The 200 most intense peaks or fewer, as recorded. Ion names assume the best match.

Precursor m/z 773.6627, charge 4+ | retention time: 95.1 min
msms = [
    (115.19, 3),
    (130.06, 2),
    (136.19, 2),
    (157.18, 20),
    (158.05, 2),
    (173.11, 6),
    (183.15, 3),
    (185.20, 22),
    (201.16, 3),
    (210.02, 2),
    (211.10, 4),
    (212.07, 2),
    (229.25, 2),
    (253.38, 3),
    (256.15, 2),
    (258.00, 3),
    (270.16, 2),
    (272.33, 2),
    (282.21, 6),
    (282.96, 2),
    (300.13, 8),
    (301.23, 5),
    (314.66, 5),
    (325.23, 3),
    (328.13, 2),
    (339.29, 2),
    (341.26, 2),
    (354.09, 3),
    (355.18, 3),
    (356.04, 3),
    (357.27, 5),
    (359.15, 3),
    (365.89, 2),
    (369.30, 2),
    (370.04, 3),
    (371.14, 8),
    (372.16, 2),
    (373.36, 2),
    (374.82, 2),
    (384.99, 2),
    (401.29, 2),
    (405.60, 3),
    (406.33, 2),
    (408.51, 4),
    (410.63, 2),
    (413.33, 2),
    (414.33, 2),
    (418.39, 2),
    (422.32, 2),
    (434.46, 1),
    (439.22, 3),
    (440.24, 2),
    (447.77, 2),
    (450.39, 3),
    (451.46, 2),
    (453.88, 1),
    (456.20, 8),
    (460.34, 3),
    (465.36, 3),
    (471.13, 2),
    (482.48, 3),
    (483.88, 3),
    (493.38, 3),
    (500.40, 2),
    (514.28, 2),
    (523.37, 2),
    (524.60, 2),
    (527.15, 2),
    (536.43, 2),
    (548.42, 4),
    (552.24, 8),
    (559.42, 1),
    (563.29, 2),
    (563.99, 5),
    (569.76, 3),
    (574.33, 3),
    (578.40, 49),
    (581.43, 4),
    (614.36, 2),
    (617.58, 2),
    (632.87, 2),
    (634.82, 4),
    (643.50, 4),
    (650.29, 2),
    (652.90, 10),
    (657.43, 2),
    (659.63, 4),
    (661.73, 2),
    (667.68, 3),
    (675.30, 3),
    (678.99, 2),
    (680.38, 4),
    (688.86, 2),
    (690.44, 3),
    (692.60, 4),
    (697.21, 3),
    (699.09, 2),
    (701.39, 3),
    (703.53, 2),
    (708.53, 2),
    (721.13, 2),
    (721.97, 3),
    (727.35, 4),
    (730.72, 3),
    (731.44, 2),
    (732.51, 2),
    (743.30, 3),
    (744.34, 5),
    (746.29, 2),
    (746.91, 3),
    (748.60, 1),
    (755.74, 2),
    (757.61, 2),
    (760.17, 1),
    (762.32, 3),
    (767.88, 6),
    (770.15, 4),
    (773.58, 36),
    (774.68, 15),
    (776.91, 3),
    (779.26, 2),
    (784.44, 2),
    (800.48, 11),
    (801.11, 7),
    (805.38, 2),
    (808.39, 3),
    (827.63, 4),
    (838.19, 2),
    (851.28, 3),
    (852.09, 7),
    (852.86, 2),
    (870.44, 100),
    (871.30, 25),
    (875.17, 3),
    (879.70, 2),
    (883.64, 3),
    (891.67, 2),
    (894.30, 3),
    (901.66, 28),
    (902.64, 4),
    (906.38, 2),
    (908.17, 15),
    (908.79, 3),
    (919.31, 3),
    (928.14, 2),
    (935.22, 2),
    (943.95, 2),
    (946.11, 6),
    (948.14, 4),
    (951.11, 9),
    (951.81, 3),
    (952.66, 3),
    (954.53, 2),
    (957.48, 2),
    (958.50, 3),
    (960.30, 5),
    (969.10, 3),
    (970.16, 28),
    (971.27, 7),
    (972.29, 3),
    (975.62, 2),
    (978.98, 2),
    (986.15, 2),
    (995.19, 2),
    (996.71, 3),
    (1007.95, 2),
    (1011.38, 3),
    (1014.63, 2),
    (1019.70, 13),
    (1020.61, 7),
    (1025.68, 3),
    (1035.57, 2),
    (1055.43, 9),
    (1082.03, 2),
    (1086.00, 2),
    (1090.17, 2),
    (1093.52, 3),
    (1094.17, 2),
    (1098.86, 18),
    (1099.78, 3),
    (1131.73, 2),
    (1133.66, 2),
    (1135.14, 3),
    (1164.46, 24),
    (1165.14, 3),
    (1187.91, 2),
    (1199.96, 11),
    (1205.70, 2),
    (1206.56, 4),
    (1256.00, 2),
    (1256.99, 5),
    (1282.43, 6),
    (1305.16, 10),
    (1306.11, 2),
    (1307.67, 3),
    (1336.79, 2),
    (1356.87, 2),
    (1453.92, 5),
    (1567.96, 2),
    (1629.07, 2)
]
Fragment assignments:
578.40	y10²⁺
901.66	y16²⁺
951.11	y17²⁺
1019.70	y18²⁺
1055.43	y19²⁺
1098.86	y20²⁺
1164.46	y21²⁺
1305.16	y24²⁺
870.44	y24³⁺
908.17	y25³⁺
970.16	y27³⁺
185.20	b2
256.15	b3
371.14	b4
581.43	b6
157.18	a2 or y1-H2O
800.48	y22³⁺ or b23-H2O³⁺
1199.96	y22²⁺ or b23-H2O²⁺
372.16	b4 iso1
Likeliest peptide: ALADLPLAMSAHVVFTALDPERPATLSER (almost certain, 98%)
Mods: none; Formula: C137H223N37O42S; Bond coverage: 12 of 28; Neutral mass: 3090.622 Da; Order not fixed by the main ion series: A1-L2, L7-A8, V14-D19, P20-R29

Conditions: The material is from Methylorubrum extorquens PA1. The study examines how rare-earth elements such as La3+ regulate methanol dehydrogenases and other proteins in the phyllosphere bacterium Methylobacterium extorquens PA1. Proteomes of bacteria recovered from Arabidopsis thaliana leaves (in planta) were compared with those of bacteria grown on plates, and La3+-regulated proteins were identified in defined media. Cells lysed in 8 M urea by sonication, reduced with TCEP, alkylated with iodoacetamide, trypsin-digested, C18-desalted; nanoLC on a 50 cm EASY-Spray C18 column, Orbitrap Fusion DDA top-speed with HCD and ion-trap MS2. Recorded for this sample: strain: PA1; material: bacterial cells. The proteins had been digested by trypsin. For these measurements the instrument was Orbitrap Fusion and fragmentation was done by HCD. MS2 resolution: low (0.5 m/z tolerance).